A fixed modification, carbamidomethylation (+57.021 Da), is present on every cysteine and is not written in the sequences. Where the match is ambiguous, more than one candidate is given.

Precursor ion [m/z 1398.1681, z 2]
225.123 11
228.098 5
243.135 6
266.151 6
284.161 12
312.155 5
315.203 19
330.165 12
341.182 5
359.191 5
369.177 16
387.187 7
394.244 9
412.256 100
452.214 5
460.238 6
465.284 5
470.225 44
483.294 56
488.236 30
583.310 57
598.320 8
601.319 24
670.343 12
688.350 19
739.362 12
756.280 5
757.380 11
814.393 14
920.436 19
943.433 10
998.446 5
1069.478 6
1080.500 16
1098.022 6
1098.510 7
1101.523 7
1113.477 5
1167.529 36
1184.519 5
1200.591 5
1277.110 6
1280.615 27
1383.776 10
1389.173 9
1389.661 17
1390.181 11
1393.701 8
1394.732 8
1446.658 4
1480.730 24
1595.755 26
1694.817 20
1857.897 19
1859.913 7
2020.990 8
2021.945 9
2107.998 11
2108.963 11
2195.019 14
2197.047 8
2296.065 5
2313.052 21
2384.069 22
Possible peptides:
1. (ac)-SISGTLSSYYVDSIISHESEDAPPAK (0.99)
Molecular formula: C122H187N29O46 | Error: +1.1 ppm | Share of listed intensity explained: 84% | Protein: Homeobox protein Hox-B9 (HOXB9, P17482) | Residues: 2-27 | Species: Homo sapiens
Fragment matches:
* 225.12 = b2-H2O
* 243.14 = b2
* 266.15 = internal APP
* 312.16 = b3-H2O
* 315.20 = y3
* 330.17 = b3
* 359.19 = a4
* 369.18 = b4-H2O
* 387.19 = b4
* 394.24 = y4-H2O
* 412.26 = y4
* 460.24 = a5
* 470.23 = b5-H2O
* 483.29 = y5
* 488.24 = b5
* 583.31 = b6-H2O
* 598.32 = y6
* 601.32 = b6
* 670.34 = b7-H2O
* 688.35 = b7
* 757.38 = b8-H2O
* 814.39 = y8
* 920.44 = b9-H2O
* 943.43 = y9
* 1080.50 = y10
* 1098.02 = y20^2+
* 1101.52 = b10
* 1167.53 = y11
* 1200.59 = b11
* 1277.11 = y24^2+
* 1280.62 = y12
* 1389.17 = precursor-H2O^2+
* 1389.66 = precursor-NH3^2+
* 1393.70 = y13
* 1480.73 = y14
* 1595.76 = y15
* 1694.82 = y16
* 1857.90 = y17
* 2020.99 = y18
* 2108.00 = y19
* 2195.02 = y20
* 2313.05 = b21
* 2384.07 = b22

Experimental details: Species sampled: Homo sapiens. Recorded for this sample: method: label-free. Digestion was done with trypsin. Peptide fragmentation: HCD.